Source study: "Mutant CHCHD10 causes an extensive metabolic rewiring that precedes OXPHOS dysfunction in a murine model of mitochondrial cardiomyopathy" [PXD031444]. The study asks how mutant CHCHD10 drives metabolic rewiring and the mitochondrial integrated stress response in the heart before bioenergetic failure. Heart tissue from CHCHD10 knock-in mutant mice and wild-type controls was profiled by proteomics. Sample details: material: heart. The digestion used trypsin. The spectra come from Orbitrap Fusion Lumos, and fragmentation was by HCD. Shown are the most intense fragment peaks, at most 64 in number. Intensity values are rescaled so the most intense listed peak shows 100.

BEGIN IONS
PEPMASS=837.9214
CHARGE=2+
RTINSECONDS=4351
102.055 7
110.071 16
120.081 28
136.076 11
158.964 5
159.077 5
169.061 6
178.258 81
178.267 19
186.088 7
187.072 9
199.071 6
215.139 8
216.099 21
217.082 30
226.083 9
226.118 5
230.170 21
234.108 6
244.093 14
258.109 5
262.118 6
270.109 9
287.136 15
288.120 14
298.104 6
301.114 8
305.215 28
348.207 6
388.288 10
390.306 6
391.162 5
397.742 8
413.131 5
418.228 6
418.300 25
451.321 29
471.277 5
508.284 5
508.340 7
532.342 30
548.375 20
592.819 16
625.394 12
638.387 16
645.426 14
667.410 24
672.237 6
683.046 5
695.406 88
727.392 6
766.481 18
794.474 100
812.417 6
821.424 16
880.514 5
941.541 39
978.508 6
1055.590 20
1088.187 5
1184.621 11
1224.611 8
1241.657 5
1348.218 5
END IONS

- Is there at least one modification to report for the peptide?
  Affirmative: a TMTpro tag on the N-terminus.

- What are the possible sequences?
    [TMTpro]-LNYVFNEGEANT	very high

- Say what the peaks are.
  {"234.108": "y2 +NT", "418.300": "b1 +[TMTpro]-L", "532.342": "b2 +N", "695.406": "b3 +Y", "794.474": "b4 +V", "941.541": "b5 +F", "1055.590": "b6 +N", "1184.621": "b7 +E", "1241.657": "b8 +G", "102.055": "y1-H2O", "216.099": "y2-H2O", "217.082": "y2-NH3", "287.136": "y3-H2O", "288.120": "y3-NH3", "1224.611": "b8-NH3", "390.306": "a1", "667.410": "a3", "766.481": "a4", "159.077": "int(EG-CO)", "169.061": "int(EG-H2O)", "186.088": "int(AN)", "187.072": "int(EG)", "226.083": "int(NE-H2O)", "244.093": "int(NE)", "258.109": "int(GEA)", "262.118": "int(FN)", "301.114": "int(NEG)", "391.162": "int(FNE)", "120.081": "imm F", "136.076": "imm Y", "305.215": "intact tag"}

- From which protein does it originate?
  PI-PLC X domain-containing protein 3 (Plcxd3, Q8BLJ3), residues 310 to 321.

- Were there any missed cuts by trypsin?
  None.

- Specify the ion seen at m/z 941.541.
  m/z 941.541 is assigned as b5, that is, the first 5 residues (LNYVF), charge 1+.